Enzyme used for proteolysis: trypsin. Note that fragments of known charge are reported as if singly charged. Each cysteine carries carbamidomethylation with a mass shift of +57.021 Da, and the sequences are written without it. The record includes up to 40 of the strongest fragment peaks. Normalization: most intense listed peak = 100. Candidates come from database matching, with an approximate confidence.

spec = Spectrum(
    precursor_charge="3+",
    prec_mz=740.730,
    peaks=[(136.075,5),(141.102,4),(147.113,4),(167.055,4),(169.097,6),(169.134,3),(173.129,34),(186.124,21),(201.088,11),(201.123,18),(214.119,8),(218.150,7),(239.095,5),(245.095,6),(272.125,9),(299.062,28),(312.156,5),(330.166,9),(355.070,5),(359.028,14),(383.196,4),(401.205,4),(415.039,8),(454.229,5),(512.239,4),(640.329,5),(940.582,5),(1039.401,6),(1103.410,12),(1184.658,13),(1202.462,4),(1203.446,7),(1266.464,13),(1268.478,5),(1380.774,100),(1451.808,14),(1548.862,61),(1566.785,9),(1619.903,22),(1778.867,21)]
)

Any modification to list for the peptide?
Nope.

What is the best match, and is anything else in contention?
SIEAAEAPAPVDEAKPVVVEAK (99%)

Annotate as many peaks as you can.
internal-AP-CO 141.10
y1 147.11
internal-AP 169.10
a2 173.13
internal-EA 201.09
b2 201.12
y2 218.15
internal-EAA 272.13
b3-H2O 312.16
b3 330.17
b4-H2O 383.20
b4 401.21
b5-H2O 454.23
internal-PVDEAK 640.33
y9 940.58
y11 1184.66
y13 1380.77
y14 1451.81
y15 1548.86
y16 1619.90

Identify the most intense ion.
You are looking at y13 at m/z 1380.774, which corresponds to the last 13 residues (PVDEAKPVVVEAK), charge 1+.